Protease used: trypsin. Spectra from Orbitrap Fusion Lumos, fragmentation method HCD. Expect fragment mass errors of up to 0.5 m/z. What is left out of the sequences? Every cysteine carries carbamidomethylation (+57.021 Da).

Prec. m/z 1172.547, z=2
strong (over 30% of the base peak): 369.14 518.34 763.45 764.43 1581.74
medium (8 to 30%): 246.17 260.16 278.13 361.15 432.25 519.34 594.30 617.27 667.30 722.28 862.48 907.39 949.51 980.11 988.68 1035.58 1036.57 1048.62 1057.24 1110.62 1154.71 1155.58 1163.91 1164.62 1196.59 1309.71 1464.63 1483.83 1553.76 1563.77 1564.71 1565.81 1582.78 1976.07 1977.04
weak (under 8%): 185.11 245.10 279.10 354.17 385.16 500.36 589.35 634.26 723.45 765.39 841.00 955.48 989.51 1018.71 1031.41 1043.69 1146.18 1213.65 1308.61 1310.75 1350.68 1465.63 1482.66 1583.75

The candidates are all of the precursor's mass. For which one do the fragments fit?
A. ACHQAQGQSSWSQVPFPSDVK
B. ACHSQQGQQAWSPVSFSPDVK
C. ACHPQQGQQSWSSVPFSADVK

The answer is C, ACHPQQGQQSWSSVPFSADVK.

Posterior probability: 99%
Labelled peaks: 246.17 (y2), 361.15 (y3), 369.14 (b3), 432.25 (y4), 518.34 (y10²⁺ or b9²⁺), 519.34 (y5), 594.30 (b5), 722.28 (b6), 723.45 (b6 isotope), 763.45 (y7), 764.43 (y7 isotope), 862.48 (y8), 907.39 (b8), 949.51 (y9), 988.68 (y18²⁺), 1018.71 (y10-H2O), 1035.58 (b9), 1036.57 (y10), 1057.24 (y19²⁺), 1163.91 (p-H2O²⁺), 1308.61 (b11), 1309.71 (y12), 1310.75 (y12 isotope), 1464.63 (b13-H2O), 1482.66 (b13), 1553.76 (a14), 1563.77 (b14-H2O), 1564.71 (b14-NH3), 1565.81 (y14), 1581.74 (b14), 1582.78 (b14 isotope), 1976.07 (y18), 1977.04 (y18 isotope)